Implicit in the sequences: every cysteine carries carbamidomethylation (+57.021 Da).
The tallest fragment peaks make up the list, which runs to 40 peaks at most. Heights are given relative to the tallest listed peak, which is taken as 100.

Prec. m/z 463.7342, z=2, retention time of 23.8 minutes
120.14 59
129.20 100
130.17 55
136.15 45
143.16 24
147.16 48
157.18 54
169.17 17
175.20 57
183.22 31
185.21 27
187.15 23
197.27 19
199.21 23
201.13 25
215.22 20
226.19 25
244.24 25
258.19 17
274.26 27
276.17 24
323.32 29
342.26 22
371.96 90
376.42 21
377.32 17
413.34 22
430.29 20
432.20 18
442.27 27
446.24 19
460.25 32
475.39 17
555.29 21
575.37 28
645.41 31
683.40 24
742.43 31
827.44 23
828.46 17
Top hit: VGSPFYEK
P(correct): 0.99
Elemental formula: C44H63N9O13; Calculated monoisotopic mass: 925.4545 Da; Precursor error: -0.7 ppm; Explained intensity: 37%; Bonds covered: 5 of 7; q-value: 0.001; Protein match: Glutathione S-transferase (A0A913WUK5); Precursor neutral mass: 925.454 Da
Assignments: {"129.20": "a2 or y1-18", "120.14": "immonium F", "157.18": "b2", "147.16": "y1", "136.15": "immonium Y", "244.24": "b3", "226.19": "b3-18", "683.40": "y5", "276.17": "y2", "827.44": "y7", "342.26": "y5(2+)", "258.19": "y2-18"}

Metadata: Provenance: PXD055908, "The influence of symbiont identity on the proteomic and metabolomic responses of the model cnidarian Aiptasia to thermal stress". The sample comes from Exaiptasia diaphana. Experimental condition: material: host tissue fraction (symbionts removed). The sample was digested using trypsin. Spectra from Orbitrap Fusion Lumos, fragmentation method HCD. Fragment m/z values are accurate only to about 0.5.